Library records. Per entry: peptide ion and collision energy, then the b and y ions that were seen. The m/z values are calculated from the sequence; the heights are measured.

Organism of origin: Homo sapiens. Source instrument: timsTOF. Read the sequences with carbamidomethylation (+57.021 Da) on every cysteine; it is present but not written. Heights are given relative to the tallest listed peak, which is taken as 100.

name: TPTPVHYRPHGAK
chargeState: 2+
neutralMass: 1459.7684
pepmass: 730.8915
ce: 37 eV
mz_values: [275.171, 300.155, 496.277, 509.283, 633.336, 665.384, 796.399, 828.448, 952.500, 965.506, 1049.553, 1064.575, 1161.628, 1262.675]
intensity_values: [100, 74, 29, 54, 59, 85, 42, 68, 46, 36, 29, 38, 64, 21]
ion: ["y3", "b3", "b5", "y5", "b6", "y6", "b7", "y7", "b8", "y8", "b9", "y9", "y10", "y11"]

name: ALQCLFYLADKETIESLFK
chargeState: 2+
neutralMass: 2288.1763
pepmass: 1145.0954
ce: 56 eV
mz_values: [407.265, 494.297, 736.424, 896.433, 1280.673]
intensity_values: [75, 62, 33, 43, 100]
ion: ["y3", "y4", "y6", "b7", "y11"]

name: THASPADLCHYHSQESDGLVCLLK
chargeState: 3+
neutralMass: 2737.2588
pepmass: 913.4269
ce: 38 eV
mz_values: [239.114, 310.151, 397.183, 397.196, 477.211, 533.312, 565.273, 953.415, 1090.474, 1171.549, 1215.065, 1261.646]
intensity_values: [82, 8, 10, 100, 41, 38, 55, 34, 75, 36, 53, 37]
ion: ["b2", "b3", "b4", "b8++", "b9++", "y4", "b6", "b9", "b10", "y20++", "y21++", "y11"]

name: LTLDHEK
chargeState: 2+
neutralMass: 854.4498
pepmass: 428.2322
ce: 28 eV
mz_values: [276.155, 413.214, 443.250, 528.241, 641.325, 709.352, 742.373]
intensity_values: [25, 63, 11, 33, 71, 36, 100]
ion: ["y2", "y3", "b4", "y4", "y5", "b6", "y6"]